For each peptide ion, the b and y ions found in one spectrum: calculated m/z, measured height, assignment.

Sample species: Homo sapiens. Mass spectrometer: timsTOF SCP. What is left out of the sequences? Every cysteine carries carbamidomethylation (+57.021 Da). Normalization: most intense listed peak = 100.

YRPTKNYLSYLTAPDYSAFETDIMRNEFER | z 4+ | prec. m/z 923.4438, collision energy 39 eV
```text
MZ 320.172 INT 43 [b2]
MZ 451.230 INT 43 [y3]
MZ 462.240 INT 100 [b7^2]
MZ 518.272 INT 38 [b4]
MZ 518.782 INT 67 [b8^2]
MZ 547.774 INT 99 [y8^2]
MZ 562.298 INT 86 [b9^2]
MZ 605.288 INT 45 [y9^2]
MZ 643.830 INT 88 [b10^2]
MZ 646.367 INT 47 [b5]
MZ 655.812 INT 35 [y10^2]
MZ 694.315 INT 35 [y5]
MZ 700.372 INT 70 [b11^2]
MZ 720.333 INT 44 [y11^2]
MZ 750.896 INT 8 [b12^2]
MZ 760.410 INT 55 [b6]
MZ 786.414 INT 81 [b13^2]
MZ 829.386 INT 52 [y13^2]
MZ 872.902 INT 45 [y14^2]
MZ 923.473 INT 24 [b7]
MZ 954.433 INT 78 [y15^2]
MZ 1011.947 INT 44 [y16^2]
MZ 1036.557 INT 36 [b8]
MZ 1060.473 INT 42 [y17^2]
MZ 1094.541 INT 38 [y8]
MZ 1095.992 INT 44 [y18^2]
MZ 1123.589 INT 62 [b9]
MZ 1203.057 INT 32 [y20^2]
```

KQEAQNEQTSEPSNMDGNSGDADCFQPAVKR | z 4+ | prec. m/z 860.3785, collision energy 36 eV
```text
MZ 414.696 INT 23 [b7^2]
MZ 457.241 INT 30 [b4]
MZ 478.725 INT 30 [b8^2]
MZ 529.249 INT 52 [b9^2]
MZ 570.372 INT 46 [y5]
MZ 585.299 INT 100 [b5]
MZ 637.286 INT 43 [b11^2]
MZ 699.342 INT 30 [b6]
MZ 828.385 INT 14 [b7]
MZ 851.870 INT 6 [b15^2]
MZ 868.886 INT 40 [y16^2]
MZ 1083.471 INT 38 [y20^2]
```

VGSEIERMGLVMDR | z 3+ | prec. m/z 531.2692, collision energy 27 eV
```text
MZ 290.146 INT 35 [y2]
MZ 373.172 INT 44 [b4]
MZ 421.186 INT 37 [y3]
MZ 480.234 INT 21 [b9^2]
MZ 489.255 INT 37 [y8^2]
MZ 520.255 INT 24 [y4]
MZ 536.776 INT 32 [b10^2]
MZ 553.776 INT 55 [y9^2]
MZ 610.318 INT 61 [y10^2]
MZ 633.339 INT 26 [y5]
MZ 674.839 INT 42 [y11^2]
MZ 690.360 INT 16 [y6]
MZ 718.355 INT 51 [y12^2]
MZ 746.866 INT 100 [y13^2]
MZ 771.400 INT 26 [b7]
MZ 821.401 INT 32 [y7]
```

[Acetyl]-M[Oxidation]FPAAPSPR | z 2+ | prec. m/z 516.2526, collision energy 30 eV
```text
MZ 272.172 INT 100 [y2]
MZ 337.122 INT 76 [b2]
MZ 359.204 INT 72 [y3]
MZ 434.174 INT 76 [b3]
MZ 456.257 INT 70 [y4]
MZ 527.294 INT 95 [y5]
MZ 576.249 INT 10 [b5]
MZ 598.331 INT 95 [y6]
MZ 695.383 INT 70 [y7]
MZ 842.452 INT 44 [y8]
```

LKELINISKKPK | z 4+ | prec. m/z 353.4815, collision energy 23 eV
```text
MZ 242.186 INT 85 [b2]
MZ 244.166 INT 100 [y2]
MZ 356.224 INT 15 [b6^2]
MZ 371.229 INT 98 [b3]
MZ 372.261 INT 85 [y3]
MZ 484.313 INT 97 [b4]
MZ 500.355 INT 84 [y4]
MZ 587.388 INT 48 [y5]
MZ 700.472 INT 72 [y6]
```

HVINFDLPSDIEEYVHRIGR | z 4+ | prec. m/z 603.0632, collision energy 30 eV
```text
MZ 345.224 INT 72 [y3]
MZ 350.219 INT 100 [b3]
MZ 450.762 INT 76 [y7^2]
MZ 464.262 INT 55 [b4]
MZ 611.330 INT 75 [b5]
MZ 636.346 INT 57 [y10^2]
MZ 638.385 INT 100 [y5]
MZ 693.860 INT 36 [y11^2]
MZ 726.357 INT 60 [b6]
MZ 737.376 INT 75 [y12^2]
MZ 785.902 INT 64 [y13^2]
```

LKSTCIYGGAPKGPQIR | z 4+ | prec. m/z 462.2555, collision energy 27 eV
```text
MZ 398.245 INT 66 [y7^2]
MZ 416.262 INT 81 [y3]
MZ 430.266 INT 30 [b4]
MZ 462.236 INT 100 [b8^2]
MZ 490.785 INT 92 [y10^2]
MZ 513.314 INT 62 [y4]
MZ 570.336 INT 83 [y5]
MZ 590.297 INT 90 [b5]
MZ 628.859 INT 52 [y12^2]
MZ 698.431 INT 58 [y6]
MZ 795.484 INT 30 [y7]
MZ 866.444 INT 57 [b7]
```

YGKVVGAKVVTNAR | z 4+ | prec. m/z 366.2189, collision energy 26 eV
```text
MZ 349.187 INT 48 [b3]
MZ 360.199 INT 52 [y3]
MZ 394.243 INT 47 [y7^2]
MZ 448.255 INT 64 [b4]
MZ 458.272 INT 49 [y9^2]
MZ 461.247 INT 100 [y4]
MZ 560.315 INT 64 [y5]
MZ 604.345 INT 31 [b6]
MZ 659.383 INT 58 [y6]
MZ 787.478 INT 18 [y7]
MZ 803.477 INT 43 [b8]
MZ 858.516 INT 24 [y8]
```

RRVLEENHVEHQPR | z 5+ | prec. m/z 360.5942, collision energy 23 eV
```text
MZ 269.148 INT 48 [y4^2]
MZ 272.172 INT 62 [y2]
MZ 327.706 INT 48 [b5^2]
MZ 383.204 INT 26 [y6^2]
MZ 392.227 INT 39 [b6^2]
MZ 400.230 INT 53 [y3]
MZ 449.249 INT 100 [b7^2]
MZ 517.778 INT 91 [b8^2]
MZ 525.362 INT 41 [b4]
MZ 537.289 INT 27 [y4]
MZ 631.834 INT 75 [b10^2]
```

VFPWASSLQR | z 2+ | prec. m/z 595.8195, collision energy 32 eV
```text
MZ 247.144 INT 34 [b2]
MZ 303.178 INT 15 [y2]
MZ 416.262 INT 32 [y3]
MZ 503.294 INT 70 [y4]
MZ 530.276 INT 25 [b4]
MZ 590.326 INT 46 [y5]
MZ 601.313 INT 38 [b5]
MZ 661.363 INT 100 [y6]
MZ 688.345 INT 59 [b6]
MZ 847.442 INT 49 [y7]
MZ 944.495 INT 53 [y8]
```

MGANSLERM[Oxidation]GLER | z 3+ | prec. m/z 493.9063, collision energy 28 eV
```text
MZ 260.106 INT 22 [b3]
MZ 374.149 INT 20 [b4]
MZ 389.205 INT 25 [y6^2]
MZ 417.246 INT 31 [y3]
MZ 453.727 INT 37 [y7^2]
MZ 474.267 INT 31 [y4]
MZ 510.269 INT 22 [y8^2]
MZ 553.785 INT 32 [y9^2]
MZ 610.806 INT 56 [y10^2]
MZ 621.302 INT 17 [y5]
MZ 646.325 INT 29 [y11^2]
MZ 674.836 INT 100 [y12^2]
```